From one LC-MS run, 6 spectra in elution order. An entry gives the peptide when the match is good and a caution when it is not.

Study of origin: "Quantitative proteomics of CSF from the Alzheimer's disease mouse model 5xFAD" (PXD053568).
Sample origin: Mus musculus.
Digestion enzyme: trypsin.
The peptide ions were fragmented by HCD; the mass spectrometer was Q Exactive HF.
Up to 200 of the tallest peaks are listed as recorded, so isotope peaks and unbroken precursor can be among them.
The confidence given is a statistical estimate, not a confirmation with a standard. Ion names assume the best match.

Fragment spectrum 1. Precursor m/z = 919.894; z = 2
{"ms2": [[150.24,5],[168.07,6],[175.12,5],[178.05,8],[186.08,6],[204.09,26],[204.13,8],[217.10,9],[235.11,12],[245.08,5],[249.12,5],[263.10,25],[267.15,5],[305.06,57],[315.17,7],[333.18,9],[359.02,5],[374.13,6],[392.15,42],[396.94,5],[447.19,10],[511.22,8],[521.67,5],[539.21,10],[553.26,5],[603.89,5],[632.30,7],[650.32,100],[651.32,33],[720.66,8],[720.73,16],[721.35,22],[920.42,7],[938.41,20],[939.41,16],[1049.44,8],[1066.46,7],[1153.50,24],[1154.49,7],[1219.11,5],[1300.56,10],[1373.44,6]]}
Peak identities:
204.13	y1 +K(cam)
333.18	y2 +E
553.26	y4 +GY
650.32	y5 +P
721.35	y6 +A
938.41	y8 +GC(cam)
1066.46	y9 +Q
1153.50	y10 +S
1300.56	y11 +F
263.10	b2 +FD
392.15	b3 +E
539.21	b4 +F
315.17	y2-H2O
632.30	y5-H2O
1049.44	y9-NH3
374.13	b3-H2O
235.11	a2
511.22	a4
245.08	internal DE
447.19	internal PGYE
651.32	y5+i
939.41	y8+i
Rank 1: FDEFFSQGC(cam)APGYEK(cam)
P(correct): 0.60
Other candidates: FDEFFSQGC(cam)APGYE(cam)K (0.15)
Observed mass: 1837.773 Da

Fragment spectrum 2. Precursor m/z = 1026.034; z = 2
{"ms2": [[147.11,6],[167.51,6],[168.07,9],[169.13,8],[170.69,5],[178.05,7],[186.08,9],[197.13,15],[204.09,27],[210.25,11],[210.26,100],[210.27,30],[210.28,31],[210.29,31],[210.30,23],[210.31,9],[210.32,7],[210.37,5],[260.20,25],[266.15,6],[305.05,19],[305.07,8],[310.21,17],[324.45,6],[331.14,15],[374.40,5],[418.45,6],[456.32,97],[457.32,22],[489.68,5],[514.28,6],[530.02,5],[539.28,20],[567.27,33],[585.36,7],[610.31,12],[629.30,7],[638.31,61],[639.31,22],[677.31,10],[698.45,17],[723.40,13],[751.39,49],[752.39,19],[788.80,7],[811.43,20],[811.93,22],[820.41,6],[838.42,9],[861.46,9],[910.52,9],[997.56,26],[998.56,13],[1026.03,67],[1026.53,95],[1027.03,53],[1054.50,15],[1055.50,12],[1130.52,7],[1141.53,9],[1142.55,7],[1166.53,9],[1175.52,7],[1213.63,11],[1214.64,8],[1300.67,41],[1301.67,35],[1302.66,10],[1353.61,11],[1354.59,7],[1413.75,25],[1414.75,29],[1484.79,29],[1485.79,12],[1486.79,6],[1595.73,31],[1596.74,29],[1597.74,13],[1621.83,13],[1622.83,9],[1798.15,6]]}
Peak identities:
147.11	y1 +K
260.20	y2 +L
456.32	y4 +PV
585.36	y5 +E
698.45	y6 +L
910.52	y8 +PD
997.56	y9 +S
1213.63	y11 +TD
1300.67	y12 +S
1413.75	y13 +I
1484.79	y14 +A
1621.83	y15 +H
811.43	y15^2
331.14	b3 +IGC(cam)
567.27	b5 +VH
638.31	b6 +A
751.39	b7 +I
838.42	b8 +S
1054.50	b10 +TD
1141.53	b11 +S
1353.61	b13 +PD
677.31	b13^2
1595.73	b15 +LE
820.41	b8-H2O
539.28	a5
610.31	a6
723.40	a7
1026.03	prec^2
169.13	internal PV-CO
197.13	internal PV
310.21	internal PVL
457.32	y4+i
639.31	b6+i
752.39	b7+i
811.93	y15^2+i
998.56	y9+i
1026.53	prec^2+i
1027.03	prec^2+2i
1055.50	b10+i
1214.64	y11+i
1301.67	y12+i
1302.66	y12+2i
1414.75	y13+i
1485.79	y14+i
1486.79	y14+2i
1596.74	b15+i
1597.74	b15+2i
1622.83	y15+i
Rank 1: IGC(cam)VHAISTDSPDLEPVLK
P(correct): 0.99
Modified residues: carbamidomethylation on C3 | Elemental formula: C89H147N23O30S | Observed mass: 2050.053 Da | Termini: one end was not made by the enzyme

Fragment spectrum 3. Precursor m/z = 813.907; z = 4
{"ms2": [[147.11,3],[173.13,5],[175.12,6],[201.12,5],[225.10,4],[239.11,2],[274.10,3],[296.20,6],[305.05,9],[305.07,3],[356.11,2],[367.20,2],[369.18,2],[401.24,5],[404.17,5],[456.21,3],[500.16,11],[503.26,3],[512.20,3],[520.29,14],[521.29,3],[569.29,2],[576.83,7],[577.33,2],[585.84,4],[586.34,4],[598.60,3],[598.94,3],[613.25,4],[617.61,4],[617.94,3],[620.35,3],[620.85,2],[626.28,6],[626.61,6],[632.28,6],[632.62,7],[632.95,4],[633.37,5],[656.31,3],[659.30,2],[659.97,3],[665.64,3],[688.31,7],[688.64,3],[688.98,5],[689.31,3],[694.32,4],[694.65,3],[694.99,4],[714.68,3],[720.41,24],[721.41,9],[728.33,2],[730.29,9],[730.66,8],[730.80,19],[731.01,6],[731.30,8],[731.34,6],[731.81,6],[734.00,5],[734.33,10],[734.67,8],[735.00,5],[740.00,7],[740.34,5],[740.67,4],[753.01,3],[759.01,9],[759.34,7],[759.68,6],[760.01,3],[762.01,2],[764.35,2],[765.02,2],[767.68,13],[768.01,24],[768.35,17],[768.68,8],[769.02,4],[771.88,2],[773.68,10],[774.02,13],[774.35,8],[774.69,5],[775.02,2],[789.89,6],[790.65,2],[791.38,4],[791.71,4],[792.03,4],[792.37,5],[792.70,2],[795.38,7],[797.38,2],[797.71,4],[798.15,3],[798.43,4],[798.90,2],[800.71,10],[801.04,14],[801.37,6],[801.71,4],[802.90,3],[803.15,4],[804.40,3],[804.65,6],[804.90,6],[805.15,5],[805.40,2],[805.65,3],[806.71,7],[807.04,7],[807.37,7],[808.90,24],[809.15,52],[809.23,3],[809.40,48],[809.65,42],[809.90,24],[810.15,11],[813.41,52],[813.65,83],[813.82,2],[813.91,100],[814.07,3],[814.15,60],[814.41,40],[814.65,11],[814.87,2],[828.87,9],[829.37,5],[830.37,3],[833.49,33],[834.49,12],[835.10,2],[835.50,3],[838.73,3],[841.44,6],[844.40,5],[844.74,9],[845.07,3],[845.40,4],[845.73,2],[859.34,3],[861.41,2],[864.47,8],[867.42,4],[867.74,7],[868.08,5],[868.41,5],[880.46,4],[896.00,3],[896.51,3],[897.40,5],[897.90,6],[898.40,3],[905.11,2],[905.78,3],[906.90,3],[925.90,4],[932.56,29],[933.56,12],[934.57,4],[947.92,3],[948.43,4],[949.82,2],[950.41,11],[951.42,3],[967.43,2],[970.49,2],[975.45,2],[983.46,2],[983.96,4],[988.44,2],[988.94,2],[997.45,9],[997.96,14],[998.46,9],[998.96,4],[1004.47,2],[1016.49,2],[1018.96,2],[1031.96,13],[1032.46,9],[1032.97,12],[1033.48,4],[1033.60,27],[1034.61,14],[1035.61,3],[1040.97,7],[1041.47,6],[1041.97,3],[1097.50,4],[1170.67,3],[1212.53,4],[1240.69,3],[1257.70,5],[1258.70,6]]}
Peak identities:
175.12	y1 +R
520.29	y4 +PTF
633.37	y5 +L
720.41	y6 +S
833.49	y7 +I
932.56	y8 +V
1033.60	y9 +T
1170.67	y10 +H
585.84	y10^2
1257.70	y11 +S
896.00	y16^2
949.82	y25^3
404.17	b3 +SC(cam)R
730.29	b6 +PND
859.34	b7 +E
730.80	b12^2
828.87	b14^2 +PV
897.40	b15^2 +H
598.60	b15^3
947.92	b16^2 +T
632.28	b16^3
997.45	b17^2 +V
1040.97	b18^2 +S
694.32	b18^3
740.00	b19^3 +H
773.68	b20^3 +T
806.71	b21^3 +V
844.40	b22^3 +I
503.26	y4-NH3
576.83	y10-H2O^2
620.35	y11-H2O^2
988.44	b17-H2O^2
1031.96	b18-H2O^2
808.90	prec-H2O^4
809.15	prec-NH3^4
813.41	prec^4
173.13	internal TV-CO
201.12	internal TV
225.10	internal SH
239.11	internal HT
401.24	internal TVIS
521.29	y4+i
577.33	y10-H2O^2+i
586.34	y10^2+i
598.94	b15^3+i
620.85	y11-H2O^2+i
632.62	b16^3+i
632.95	b16^3+2i
694.65	b18^3+i
694.99	b18^3+2i
721.41	y6+i
731.30	b12^2+i
731.81	b12^2+2i
740.34	b19^3+i
740.67	b19^3+2i
774.02	b20^3+i
774.35	b20^3+2i
774.69	b20^3+3i
807.04	b21^3+i
807.37	b21^3+2i
809.40	prec-NH3^4+i
809.65	prec-NH3^4+2i
809.90	prec-NH3^4+3i
813.65	prec^4+i
813.91	prec^4+2i
814.15	prec^4+3i
829.37	b14^2+i
834.49	y7+i
835.50	y7+2i
844.74	b22^3+i
845.07	b22^3+2i
845.40	b22^3+3i
896.51	y16^2+i
897.90	b15^2+i
898.40	b15^2+2i
933.56	y8+i
934.57	y8+2i
948.43	b16^2+i
988.94	b17-H2O^2+i
997.96	b17^2+i
998.46	b17^2+2i
998.96	b17^2+3i
1032.46	b18-H2O^2+i
1032.97	b18-H2O^2+2i
1033.48	b18-H2O^2+3i
1034.61	y9+i
1035.61	y9+2i
1041.47	b18^2+i
1041.97	b18^2+2i
1258.70	y11+i
Rank 1: SC(cam)RPNDEAC(cam)VRDPVHTVSHTVISLPTFR via the M+2 peak
P(correct): 0.99
Modified residues: carbamidomethylation on C2 and carbamidomethylation on C9 | Elemental formula: C137H220N44O44S2 | Observed mass: 3251.599 Da (M+2 peak)

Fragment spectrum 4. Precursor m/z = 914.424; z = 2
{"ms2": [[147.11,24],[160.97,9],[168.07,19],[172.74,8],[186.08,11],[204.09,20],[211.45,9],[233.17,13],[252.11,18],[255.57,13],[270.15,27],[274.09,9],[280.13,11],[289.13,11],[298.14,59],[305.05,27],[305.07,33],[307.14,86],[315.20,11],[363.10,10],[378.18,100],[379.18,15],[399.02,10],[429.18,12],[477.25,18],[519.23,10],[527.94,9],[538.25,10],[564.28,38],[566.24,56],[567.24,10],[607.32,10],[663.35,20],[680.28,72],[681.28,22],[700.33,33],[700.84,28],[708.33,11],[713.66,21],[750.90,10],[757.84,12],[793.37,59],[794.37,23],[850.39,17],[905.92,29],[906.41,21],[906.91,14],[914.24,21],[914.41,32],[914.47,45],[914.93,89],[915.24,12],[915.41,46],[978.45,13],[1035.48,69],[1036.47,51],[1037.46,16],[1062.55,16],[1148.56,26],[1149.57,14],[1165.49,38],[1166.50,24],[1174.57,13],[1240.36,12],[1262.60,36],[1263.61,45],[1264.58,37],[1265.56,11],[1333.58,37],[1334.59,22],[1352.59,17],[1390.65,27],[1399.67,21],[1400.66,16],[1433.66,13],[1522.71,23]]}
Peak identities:
147.11	y1 +K
307.14	y2 +C(cam)
378.18	y3 +A
477.25	y4 +V
564.28	y5 +S
663.35	y6 +V
978.45	y9 +GEE
1035.48	y10 +G
1148.56	y11 +L
1262.60	y12 +N
1399.67	y13 +H
700.33	y13^2
429.18	b4
566.24	b5 +H
680.28	b6 +N
793.37	b7 +L
850.39	b8 +G
1165.49	b11 +GEE
289.13	y2-H2O
1333.58	b13-H2O
538.25	a5
252.11	internal HN
379.18	y3+i
567.24	b5+i
681.28	b6+i
700.84	y13^2+i
794.37	b7+i
1149.57	y11+i
1166.50	b11+i
1263.61	y12+i
1334.59	b13-H2O+i
1400.66	y13+i
Rank 1: AN(-nh3)LM(ox)HNLGGEEVSVAC(cam)K
P(correct): 0.70
Observed mass: 1826.833 Da

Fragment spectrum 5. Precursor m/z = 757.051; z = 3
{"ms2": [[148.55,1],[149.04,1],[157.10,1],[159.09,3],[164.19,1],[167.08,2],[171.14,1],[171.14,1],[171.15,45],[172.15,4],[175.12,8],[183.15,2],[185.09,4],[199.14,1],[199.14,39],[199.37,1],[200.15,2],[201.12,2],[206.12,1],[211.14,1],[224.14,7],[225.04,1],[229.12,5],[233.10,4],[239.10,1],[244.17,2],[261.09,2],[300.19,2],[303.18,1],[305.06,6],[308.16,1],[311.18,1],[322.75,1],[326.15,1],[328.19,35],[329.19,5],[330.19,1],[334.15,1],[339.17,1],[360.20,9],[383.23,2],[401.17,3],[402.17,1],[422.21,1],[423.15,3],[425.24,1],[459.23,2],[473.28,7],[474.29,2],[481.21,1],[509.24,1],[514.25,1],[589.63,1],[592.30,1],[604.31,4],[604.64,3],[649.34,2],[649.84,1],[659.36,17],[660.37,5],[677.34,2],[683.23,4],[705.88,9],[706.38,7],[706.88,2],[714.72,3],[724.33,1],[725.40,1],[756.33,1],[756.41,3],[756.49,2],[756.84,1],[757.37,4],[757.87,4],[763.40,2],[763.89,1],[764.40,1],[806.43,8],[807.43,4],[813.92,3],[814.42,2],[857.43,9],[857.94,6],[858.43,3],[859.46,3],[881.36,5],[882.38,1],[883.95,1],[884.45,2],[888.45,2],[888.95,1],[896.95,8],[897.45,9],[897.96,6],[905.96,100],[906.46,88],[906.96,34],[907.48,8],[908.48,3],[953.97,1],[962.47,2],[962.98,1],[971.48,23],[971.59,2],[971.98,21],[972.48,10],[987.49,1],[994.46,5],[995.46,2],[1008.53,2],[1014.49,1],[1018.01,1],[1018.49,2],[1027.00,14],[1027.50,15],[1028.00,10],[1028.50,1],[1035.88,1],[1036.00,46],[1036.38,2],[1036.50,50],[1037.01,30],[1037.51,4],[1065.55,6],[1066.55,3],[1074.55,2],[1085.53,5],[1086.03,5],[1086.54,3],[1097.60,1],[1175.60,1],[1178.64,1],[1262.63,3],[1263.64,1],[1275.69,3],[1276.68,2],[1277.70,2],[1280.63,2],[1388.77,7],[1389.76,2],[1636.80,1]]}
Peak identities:
175.12	y1 +R
303.18	y2 +Q
360.20	y3 +G
473.28	y4 +L
330.19	y5^2 +W
806.43	y6 +F
1008.53	y8 +TT
1065.55	y9 +G
1178.64	y10 +L
1275.69	y11 +P
1388.77	y12 +L
763.40	y13^2 +D(na)
813.92	y14^2 +T
857.43	y15^2 +S
905.96	y16^2 +P
971.48	y17^2 +M
1036.00	y18^2 +E
1085.53	y19^2 +V
199.14	b2 +VV
328.19	b3 +E
459.23	b4 +M
881.36	b8
994.46	b9 +L
896.95	y16-H2O^2
962.47	y17-H2O^2
1027.00	y18-H2O^2
171.15	a2
300.19	a3
157.10	internal PS-CO
167.08	internal PS-H2O
183.15	internal LP-CO
185.09	internal PS
201.12	internal VE-CO
211.14	internal LP
229.12	internal VE
233.10	internal EM-CO
261.09	internal EM
334.15	internal FW
423.15	internal PSTD(na)
159.09	imm(W)
172.15	a2+i
200.15	b2+i
329.19	b3+i
474.29	y4+i
763.89	y13^2+i
764.40	y13^2+2i
807.43	y6+i
814.42	y14^2+i
857.94	y15^2+i
858.43	y15^2+2i
882.38	b8+i
897.45	y16-H2O^2+i
897.96	y16-H2O^2+2i
906.46	y16^2+i
906.96	y16^2+2i
971.98	y17^2+i
972.48	y17^2+2i
995.46	b9+i
1027.50	y18-H2O^2+i
1028.00	y18-H2O^2+2i
1028.50	y18-H2O^2+3i
1036.50	y18^2+i
1037.01	y18^2+2i
1037.51	y18^2+3i
1066.55	y9+i
1086.03	y19^2+i
1086.54	y19^2+2i
1276.68	y11+i
Rank 1: VVEMPSTDLPLGTTFWLGQR + a sodium ion in place of a proton (+21.982 Da) (site open)
P(correct): 0.90
Observed mass: 2268.131 Da

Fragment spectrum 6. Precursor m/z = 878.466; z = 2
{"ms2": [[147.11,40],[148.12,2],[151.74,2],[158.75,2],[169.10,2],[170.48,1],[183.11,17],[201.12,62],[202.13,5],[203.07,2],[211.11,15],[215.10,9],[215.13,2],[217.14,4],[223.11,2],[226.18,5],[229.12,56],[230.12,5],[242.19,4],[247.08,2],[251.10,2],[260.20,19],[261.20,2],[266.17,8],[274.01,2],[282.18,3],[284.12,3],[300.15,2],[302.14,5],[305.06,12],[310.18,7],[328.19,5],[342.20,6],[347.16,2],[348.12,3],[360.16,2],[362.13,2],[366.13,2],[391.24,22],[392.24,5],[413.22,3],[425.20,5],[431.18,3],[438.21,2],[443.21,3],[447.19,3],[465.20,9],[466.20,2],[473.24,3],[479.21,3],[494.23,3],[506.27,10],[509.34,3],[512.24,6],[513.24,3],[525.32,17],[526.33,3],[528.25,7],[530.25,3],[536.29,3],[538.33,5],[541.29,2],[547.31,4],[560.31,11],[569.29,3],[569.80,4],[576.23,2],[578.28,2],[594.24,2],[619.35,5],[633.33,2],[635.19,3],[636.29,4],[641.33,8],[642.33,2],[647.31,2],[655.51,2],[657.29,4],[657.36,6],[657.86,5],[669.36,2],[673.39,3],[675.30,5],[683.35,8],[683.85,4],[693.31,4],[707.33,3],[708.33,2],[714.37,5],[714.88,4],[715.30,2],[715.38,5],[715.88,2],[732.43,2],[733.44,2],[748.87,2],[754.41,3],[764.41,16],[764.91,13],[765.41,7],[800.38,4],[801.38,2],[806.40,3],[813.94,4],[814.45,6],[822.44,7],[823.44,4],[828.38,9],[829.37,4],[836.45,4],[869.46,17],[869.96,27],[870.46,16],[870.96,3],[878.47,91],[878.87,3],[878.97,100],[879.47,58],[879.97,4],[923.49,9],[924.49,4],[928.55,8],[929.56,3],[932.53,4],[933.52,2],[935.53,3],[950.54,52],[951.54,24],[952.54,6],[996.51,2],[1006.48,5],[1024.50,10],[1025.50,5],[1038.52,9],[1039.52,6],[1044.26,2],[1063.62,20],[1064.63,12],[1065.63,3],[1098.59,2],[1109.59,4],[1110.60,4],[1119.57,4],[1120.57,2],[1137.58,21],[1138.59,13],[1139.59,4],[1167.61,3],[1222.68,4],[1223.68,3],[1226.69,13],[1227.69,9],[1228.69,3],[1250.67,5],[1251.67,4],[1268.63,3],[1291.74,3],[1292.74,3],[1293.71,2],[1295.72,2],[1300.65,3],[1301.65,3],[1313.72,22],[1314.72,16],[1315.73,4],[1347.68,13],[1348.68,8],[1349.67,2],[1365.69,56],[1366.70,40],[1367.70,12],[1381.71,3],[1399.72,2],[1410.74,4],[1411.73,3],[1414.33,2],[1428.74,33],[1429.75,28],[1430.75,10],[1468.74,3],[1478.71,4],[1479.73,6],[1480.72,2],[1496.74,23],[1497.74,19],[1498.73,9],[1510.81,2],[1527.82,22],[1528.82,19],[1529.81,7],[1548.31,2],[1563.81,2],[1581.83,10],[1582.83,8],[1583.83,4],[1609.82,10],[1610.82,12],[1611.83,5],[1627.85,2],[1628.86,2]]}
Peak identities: none
Rank 1: none found
Observed mass: 1754.917 Da